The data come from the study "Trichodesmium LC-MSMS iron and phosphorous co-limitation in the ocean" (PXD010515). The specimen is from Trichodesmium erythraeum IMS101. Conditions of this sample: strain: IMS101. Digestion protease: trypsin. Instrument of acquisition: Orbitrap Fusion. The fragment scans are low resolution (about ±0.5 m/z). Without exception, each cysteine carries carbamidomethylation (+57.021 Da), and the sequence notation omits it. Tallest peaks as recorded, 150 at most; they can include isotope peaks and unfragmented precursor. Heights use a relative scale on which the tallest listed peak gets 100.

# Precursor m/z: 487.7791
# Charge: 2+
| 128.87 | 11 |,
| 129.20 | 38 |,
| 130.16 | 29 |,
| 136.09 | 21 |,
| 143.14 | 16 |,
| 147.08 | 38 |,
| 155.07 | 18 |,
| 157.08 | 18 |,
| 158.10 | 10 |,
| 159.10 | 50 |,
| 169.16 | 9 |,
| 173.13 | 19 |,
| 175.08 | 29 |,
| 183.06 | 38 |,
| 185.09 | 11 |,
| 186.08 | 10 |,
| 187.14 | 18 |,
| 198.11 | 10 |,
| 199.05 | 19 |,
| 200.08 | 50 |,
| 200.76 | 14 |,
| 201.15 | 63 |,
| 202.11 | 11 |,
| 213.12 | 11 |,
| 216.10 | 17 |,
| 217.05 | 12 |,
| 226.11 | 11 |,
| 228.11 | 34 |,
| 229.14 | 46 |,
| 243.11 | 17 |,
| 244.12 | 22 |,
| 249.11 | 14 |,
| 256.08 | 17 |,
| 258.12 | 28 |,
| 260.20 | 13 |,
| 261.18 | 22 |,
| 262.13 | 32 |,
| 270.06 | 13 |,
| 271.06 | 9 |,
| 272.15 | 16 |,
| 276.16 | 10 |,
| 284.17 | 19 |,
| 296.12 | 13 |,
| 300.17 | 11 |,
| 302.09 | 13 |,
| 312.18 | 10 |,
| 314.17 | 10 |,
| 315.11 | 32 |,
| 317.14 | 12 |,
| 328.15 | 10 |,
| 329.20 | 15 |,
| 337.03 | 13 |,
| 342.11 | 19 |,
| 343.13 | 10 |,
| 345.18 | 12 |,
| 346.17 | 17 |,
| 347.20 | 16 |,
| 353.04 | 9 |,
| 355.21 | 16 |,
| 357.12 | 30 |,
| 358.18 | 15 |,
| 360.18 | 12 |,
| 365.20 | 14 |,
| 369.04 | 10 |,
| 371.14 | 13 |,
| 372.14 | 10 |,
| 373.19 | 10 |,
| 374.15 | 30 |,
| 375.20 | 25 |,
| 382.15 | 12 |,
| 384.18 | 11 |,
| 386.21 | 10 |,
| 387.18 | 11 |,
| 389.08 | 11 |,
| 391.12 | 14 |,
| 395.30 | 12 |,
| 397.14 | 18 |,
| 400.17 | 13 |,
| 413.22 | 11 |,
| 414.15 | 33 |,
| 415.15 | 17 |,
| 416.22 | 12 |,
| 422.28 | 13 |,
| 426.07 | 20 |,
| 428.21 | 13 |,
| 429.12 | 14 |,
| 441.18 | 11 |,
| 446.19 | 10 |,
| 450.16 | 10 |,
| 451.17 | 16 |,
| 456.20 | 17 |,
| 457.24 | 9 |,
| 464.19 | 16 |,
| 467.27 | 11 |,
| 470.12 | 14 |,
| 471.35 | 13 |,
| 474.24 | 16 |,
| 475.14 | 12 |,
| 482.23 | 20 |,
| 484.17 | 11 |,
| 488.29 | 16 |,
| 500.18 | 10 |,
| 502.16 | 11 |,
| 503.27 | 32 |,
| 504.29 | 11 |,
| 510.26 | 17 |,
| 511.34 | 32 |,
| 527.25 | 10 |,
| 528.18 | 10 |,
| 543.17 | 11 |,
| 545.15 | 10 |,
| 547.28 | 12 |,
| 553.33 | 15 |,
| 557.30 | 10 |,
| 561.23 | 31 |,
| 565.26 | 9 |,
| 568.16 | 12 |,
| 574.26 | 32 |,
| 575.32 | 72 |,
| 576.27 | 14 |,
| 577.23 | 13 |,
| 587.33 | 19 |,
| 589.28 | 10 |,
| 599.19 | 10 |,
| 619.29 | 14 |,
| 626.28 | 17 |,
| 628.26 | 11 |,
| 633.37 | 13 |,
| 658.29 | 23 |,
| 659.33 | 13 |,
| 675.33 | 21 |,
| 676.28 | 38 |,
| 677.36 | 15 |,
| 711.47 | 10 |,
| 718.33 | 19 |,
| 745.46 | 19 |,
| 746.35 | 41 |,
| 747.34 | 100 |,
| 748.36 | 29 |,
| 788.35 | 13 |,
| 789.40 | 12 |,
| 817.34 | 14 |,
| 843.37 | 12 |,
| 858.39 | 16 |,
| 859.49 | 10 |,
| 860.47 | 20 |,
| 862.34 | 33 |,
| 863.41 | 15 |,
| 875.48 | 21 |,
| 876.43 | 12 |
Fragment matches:
147.08 → y1
261.18 → y2
374.15 → y3
503.27 → y4
574.26 → y5
675.33 → y6
788.35 → y7
875.48 → y8
187.14 → b2
300.17 → b3
159.10 → a2
272.15 → a3
504.29 → y4 iso1
876.43 → y8 iso1
Suggested sequence: VSLTAELNK
Certainty: confident, 99%
Mods: none | Calculated monoisotopic mass: 973.5444 Da | Matched intensity: 12% | Cleavages seen: 8 of 8 | Protein match: Calcium-translocating P-type ATPase, PMCA-type (Tery_4809, Q10VG7) | Protein positions: 564-572 | Measured neutral mass: 973.544 Da